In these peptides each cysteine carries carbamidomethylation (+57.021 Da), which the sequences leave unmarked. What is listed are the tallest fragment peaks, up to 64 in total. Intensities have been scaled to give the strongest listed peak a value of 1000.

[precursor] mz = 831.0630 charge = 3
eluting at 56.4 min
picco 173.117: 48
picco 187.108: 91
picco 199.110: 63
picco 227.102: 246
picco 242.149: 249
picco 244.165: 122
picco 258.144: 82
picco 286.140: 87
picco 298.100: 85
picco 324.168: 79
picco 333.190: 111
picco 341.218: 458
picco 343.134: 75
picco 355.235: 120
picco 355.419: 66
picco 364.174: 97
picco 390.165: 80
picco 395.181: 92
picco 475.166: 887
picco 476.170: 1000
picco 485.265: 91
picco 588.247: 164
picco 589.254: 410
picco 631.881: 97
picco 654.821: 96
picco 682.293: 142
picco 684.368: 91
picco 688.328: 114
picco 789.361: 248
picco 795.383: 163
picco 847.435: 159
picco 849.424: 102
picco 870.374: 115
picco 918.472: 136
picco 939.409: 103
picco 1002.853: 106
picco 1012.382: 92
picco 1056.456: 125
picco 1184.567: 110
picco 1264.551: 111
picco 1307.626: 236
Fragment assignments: y2 +PK at 244.165; y3 +P at 341.218; y5 +GS at 485.265; y8 +GAA at 684.368; y9 +Y at 847.435; y10 +A at 918.472; y13 +PEY at 1307.626; b3 +VGE at 286.140; b6 +VCH at 682.293; b7 +I at 795.383; b9 +TC at 1056.456; b10 +K at 1184.567; y15-H2O^2 at 789.361; a3 at 258.144; int. PEY at 390.165
Call: VGEVCHITCKPEYAYGAAGSPPK
How sure: 99%
PTMs: only the fixed ones | Calculated monoisotopic mass: 2490.1672 Da | Source protein: Peptidyl-prolyl cis-trans isomerase FKBP4 (Fkbp4, P30416) | Protein positions: 99-121 | Neutral mass: 2490.167 Da | Order taken from the database: V1-E3, V4-H6, T8-C9, P11-Y13, G16-A18, G19-S20, P22-K23

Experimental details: The sample analysed here came from Mus musculus. Experimental condition: material: retina; genotype: wild type; health: healthy; time: postnatal day 38; setting: dark rearing to postnatal day 28, then cyclic light rearing for 9 days; sex: male. Protease: trypsin. Instrument and fragmentation method: Q Exactive, HCD.